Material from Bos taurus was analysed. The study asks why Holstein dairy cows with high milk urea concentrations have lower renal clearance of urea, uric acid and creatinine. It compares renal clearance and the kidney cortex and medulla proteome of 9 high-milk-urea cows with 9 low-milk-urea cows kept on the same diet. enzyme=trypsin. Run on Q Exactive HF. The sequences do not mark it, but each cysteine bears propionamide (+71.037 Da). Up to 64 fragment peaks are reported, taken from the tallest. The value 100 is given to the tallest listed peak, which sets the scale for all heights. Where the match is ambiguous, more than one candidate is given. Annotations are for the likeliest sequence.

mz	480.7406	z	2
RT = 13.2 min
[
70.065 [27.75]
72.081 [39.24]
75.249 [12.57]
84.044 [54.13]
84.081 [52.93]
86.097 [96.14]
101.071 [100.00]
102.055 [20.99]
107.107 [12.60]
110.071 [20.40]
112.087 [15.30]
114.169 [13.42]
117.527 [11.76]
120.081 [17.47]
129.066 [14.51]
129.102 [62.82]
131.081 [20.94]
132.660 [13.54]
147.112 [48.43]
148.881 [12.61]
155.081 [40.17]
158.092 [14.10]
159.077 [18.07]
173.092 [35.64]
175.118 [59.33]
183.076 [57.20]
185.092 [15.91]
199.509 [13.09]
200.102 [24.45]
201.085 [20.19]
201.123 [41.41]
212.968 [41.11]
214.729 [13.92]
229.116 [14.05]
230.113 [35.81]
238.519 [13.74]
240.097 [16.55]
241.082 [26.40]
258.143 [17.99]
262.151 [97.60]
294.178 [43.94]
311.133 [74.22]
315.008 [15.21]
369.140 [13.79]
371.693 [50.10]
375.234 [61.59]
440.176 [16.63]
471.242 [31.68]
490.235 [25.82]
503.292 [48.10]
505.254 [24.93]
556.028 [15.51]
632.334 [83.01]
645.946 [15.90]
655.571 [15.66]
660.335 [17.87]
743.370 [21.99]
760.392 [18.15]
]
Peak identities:
175.12: y1 +R
262.15: y2 +S
375.23: y3 +L
503.29: y4 +Q
632.33: y5 +E
760.39: y6 +Q
201.09: b2 +EA
158.09: y1-NH3
743.37: y6-NH3
371.69: y6-H2O^2+
183.08: b2-H2O
311.13: b3-H2O
440.18: b4-H2O
102.06: a1
173.09: a2
200.10: internal AQ
201.12: internal LS
84.04: immonium E-H2O
86.10: immonium L/I
101.07: immonium Q
112.09: immonium R-NH3
Suggested sequence: EAQEQLSR
Assignment confidence: 99%
Modified residues: none | Chemical formula: C38H65N13O16 | Protein: Rho-associated protein kinase 2 (ROCK2, Q28021) | Residues: 998-1005 | Residues the ladder does not order: E1-A2